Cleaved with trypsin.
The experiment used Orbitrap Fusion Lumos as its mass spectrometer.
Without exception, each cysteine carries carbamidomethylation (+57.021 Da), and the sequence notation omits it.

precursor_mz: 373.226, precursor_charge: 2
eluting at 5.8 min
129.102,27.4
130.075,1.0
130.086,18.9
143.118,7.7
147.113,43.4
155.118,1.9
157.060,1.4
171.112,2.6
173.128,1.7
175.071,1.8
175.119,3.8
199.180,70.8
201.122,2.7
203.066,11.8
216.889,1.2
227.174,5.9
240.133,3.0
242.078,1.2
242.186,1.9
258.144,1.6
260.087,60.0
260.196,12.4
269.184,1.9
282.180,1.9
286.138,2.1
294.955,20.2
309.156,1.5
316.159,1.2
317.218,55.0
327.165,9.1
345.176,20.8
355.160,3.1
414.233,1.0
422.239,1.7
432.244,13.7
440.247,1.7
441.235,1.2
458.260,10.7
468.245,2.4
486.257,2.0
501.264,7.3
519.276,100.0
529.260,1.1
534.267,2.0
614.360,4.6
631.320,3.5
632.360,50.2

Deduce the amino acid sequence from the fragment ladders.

From precursor m/z 373.226 and charge 2+, the neutral mass comes to 744.437 Da.

Reading the y ions from the C-terminus, with water plus a proton (19.018) as the start:
y1 147.113: +128.095 = K
y2 260.196: +113.083 = L/I
y3 317.218: +57.022 = G
y4 432.244: +115.026 = D
y5 519.276: +87.032 = S
y6 632.360: +113.084 = L/I
Beyond the last y ion, up to the whole peptide (MH+): 113.08 = L/I

From the N-terminus, the b series, with one proton (1.007) as its origin:
b2 227.174: +226.167 = tentatively L/I + L/I
b? 486.257: +259.083 = a gap that may be C(+57.02) + V, or M + Q (this step gives no order)
Beyond the last b ion, up to the whole peptide (MH+, less water): 241.18 = a gap that may be K + L/I (this step gives no order)

The matching sequence is IISDGLK, which has a calculated mass of 744.438 Da. Note that the steps do not separate L from I.

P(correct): 0.90
Not ruled out: LLSDGLK, 0.05
Annotation for the leading candidate: 519.276 [y5], 199.180 [a2], 260.087 [int. SDG], 317.218 [y3], 632.360 [y6], 147.113 [y1], 129.102 [y1-H2O], 130.086 [y1-NH3], 432.244 [y4], 260.196 [y2], 203.066 [int. SD], 458.260 [a5], 143.118 [int. GL-CO], 501.264 [y5-H2O], 227.174 [b2], 201.122 [int. IS], 171.112 [int. GL], 468.245 [b5-H2O], 286.138 [int. DGL], 486.257 [b5], 242.186 [y2-H2O], 175.071 [int. SD-CO], 173.128 [int. IS-CO], 242.078 [int. SDG-H2O], 414.233 [y4-H2O]